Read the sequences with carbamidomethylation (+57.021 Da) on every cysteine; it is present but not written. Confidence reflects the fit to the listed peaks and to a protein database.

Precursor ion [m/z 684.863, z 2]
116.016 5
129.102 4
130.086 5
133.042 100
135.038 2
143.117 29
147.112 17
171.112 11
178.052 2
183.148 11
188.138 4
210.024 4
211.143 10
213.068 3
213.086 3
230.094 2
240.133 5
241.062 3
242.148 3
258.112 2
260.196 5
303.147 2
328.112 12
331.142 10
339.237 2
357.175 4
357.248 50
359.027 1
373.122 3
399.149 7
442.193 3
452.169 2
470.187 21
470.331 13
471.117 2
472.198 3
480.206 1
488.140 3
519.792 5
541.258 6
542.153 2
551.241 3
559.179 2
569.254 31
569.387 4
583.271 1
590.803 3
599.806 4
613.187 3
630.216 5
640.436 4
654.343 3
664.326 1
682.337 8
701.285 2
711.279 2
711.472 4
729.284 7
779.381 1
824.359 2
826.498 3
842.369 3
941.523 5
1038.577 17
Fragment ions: 147.112: y1, 260.196: y2, 357.248: y3, 470.331: y4, 640.436: y6, 711.472: y7, 826.498: y8, 941.523: y9, 1038.577: y10, 519.792: y10^2, 599.806: y11^2, 171.112: b2, 331.142: b3, 729.284: b7, 129.102: y1-H2O, 130.086: y1-NH3, 339.237: y3-H2O, 590.803: y11-H2O^2, 711.279: b7-H2O, 143.117: a2, 303.147: a3, 701.285: a7, 242.148: internal AAV, 328.112: internal PDD, 357.175: internal DAAV, 399.149: internal PDDA, 470.187: internal PDDAA, 488.140: internal CPDD, 569.254: internal PDDAAV, 133.042: imm. C(cam)
Proposed sequence: GICPDDAAVIPIK (prob. 99%)
Calculated monoisotopic mass: 1367.7119 Da | Cleavages seen: 10 of 12 | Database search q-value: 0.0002 | Species: Homo sapiens | Peptide ends: one end was not made by the enzyme

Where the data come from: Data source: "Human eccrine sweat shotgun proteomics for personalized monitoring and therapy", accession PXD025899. Species sampled: Homo sapiens. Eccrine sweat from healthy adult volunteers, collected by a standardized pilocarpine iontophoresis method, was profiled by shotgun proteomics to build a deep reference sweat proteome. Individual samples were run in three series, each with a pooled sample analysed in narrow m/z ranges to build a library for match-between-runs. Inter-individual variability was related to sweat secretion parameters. Sample conditions: run type: pooled QC. The protein sample was treated with trypsin for digestion. Instrument: Q Exactive Plus (fragmentation by HCD).